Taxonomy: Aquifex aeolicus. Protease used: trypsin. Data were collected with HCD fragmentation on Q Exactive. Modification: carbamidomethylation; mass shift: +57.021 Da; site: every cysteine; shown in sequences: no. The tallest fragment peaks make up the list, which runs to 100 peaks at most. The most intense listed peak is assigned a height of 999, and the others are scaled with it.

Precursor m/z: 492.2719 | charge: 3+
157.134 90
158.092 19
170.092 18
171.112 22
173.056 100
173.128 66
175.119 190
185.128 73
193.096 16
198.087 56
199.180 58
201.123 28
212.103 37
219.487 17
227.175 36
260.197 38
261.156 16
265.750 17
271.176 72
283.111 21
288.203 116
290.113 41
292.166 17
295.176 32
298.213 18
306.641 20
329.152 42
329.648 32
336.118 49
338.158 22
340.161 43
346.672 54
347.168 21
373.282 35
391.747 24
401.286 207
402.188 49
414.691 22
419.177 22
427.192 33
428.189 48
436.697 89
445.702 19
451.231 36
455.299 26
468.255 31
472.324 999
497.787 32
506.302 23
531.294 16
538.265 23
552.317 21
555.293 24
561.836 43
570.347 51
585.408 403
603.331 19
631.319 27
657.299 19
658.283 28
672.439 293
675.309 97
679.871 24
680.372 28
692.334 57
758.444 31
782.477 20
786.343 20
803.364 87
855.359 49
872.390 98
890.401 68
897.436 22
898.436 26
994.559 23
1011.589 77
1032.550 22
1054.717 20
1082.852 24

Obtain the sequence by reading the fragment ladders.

Precursor record: m/z 492.2719 | charge 3+ | neutral mass 1473.794 Da.

The y ions, taken from the C-terminus, build up from water plus a proton (19.018):
y1 175.119: +156.101 = R
y2 288.203: +113.084 = L/I
y3 401.286: +113.083 = L/I
y4 472.324: +71.038 = A
y5 585.408: +113.084 = L/I
y6 672.439: +87.031 = S
y 1011.589: +339.150 = an unread stretch
Mass difference, last y ion to MH+: 463.21 = an unread stretch

b ladder as read from the N-terminus, with a proton (1.007) as the base:
b2 173.056: +172.049 = possibly D + G (order not shown)
b3 336.118: +163.062 = Y
b 675.309: +339.191 = an unread stretch
b 803.364: +128.055 = Q
b 890.401: +87.037 = S

b 336.118 plus y 1011.589 differs from the neutral mass plus two protons by 128.10 = K
b 675.309 plus y 1011.589 differs from the neutral mass plus two protons by 211.09 = possibly N + P (order not shown)

From these steps alone: [gap 172.049]YK[gap 211.09]QSLALLR. Each L may be isoleucine.

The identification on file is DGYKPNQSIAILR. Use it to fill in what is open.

172.049 Da is DG, whose residues add up to 172.048.
211.09 Da is PN, whose residues add up to 211.096.
The peptide's calculated mass is 1473.794 Da.

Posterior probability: 99%
Labelled peaks: 175.12 [y1 +R], 288.20 [y2 +L], 401.29 [y3 +I], 472.32 [y4 +A], 585.41 [y5 +I], 672.44 [y6 +S], 1011.59 [y9 +PNQ], 506.30 [y9²⁺], 570.35 [y10²⁺ +K], 173.06 [b2 +DG], 336.12 [b3 +Y], 675.31 [b6 +KPN], 338.16 [b6²⁺], 803.36 [b7 +Q], 402.19 [b7²⁺], 890.40 [b8 +S], 445.70 [b8²⁺], 158.09 [y1-NH3], 271.18 [y2-NH3], 455.30 [y4-NH3], 391.75 [y7-H2O²⁺], 994.56 [y9-NH3], 497.79 [y9-NH3²⁺], 561.84 [y10-NH3²⁺], 657.30 [b6-H2O], 658.28 [b6-NH3], 329.15 [b6-H2O²⁺], 329.65 [b6-NH3²⁺], 786.34 [b7-NH3], 872.39 [b8-H2O], 436.70 [b8-H2O²⁺], 157.13 [internal-IA-CO], 173.13 [internal-SI-CO], 185.13 [internal-IA], 199.18 [internal-IL-CO], 201.12 [internal-SI], 212.10 [internal-PN], 227.18 [internal-IL], 292.17 [internal-YK], 298.21 [internal-IAI], 340.16 [internal-PNQ], 427.19 [internal-PNQS], 468.26 [internal-KPNQ]